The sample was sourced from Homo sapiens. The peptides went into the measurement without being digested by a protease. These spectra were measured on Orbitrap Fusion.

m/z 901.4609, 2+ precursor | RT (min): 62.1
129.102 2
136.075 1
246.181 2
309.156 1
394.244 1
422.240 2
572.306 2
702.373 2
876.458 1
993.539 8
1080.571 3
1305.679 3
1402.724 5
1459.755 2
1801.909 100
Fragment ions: 246.181 (y2 +KV), 572.306 (y4 +YY), 993.539 (y8), 1080.571 (y9 +S), 1305.679 (y11 +PQ), 1402.724 (y12 +P), 1459.755 (y13 +G), 1801.909 (precursor), 136.075 (Y immonium)
Likeliest peptide: VQDGPPQSPPNIYYKV (0.90)
Modified residues: none | Share of listed intensity explained: 93% | Bonds covered: 7 of 15 | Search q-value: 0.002 | Organism: Homo sapiens | Order taken from the database: V1-D3, P6-Q7, P9-I12, K15-V16